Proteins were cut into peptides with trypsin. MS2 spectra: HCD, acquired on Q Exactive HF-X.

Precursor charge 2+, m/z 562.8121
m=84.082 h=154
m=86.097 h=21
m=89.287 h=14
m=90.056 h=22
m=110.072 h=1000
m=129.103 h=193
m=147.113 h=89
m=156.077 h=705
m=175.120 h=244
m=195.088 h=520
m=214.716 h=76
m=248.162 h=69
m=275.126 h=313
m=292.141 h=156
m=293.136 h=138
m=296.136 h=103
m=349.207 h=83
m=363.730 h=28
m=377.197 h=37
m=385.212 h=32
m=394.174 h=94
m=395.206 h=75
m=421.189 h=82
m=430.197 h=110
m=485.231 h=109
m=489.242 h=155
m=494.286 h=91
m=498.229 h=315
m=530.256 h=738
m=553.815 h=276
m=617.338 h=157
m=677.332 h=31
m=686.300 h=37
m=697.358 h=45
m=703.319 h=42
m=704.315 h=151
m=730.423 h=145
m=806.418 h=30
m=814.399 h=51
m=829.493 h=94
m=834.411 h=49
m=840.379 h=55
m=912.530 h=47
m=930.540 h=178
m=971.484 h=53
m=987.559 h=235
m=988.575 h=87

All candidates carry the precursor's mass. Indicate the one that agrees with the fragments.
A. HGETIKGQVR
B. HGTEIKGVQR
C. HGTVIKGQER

The answer is C, HGTVIKGQER.

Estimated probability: 99%
Ion assignments: 84.082 [K-NH3 immonium] | 86.097 [L/I immonium] | 110.072 [H immonium] | 175.120 [y1] | 195.088 [b2] | 296.136 [b3] | 377.197 [b4-H2O] | 395.206 [b4] | 489.242 [y4] | 494.286 [y9^2] | 617.338 [y5] | 730.423 [y6] | 829.493 [y7] | 912.530 [y8-H2O] | 930.540 [y8] | 987.559 [y9]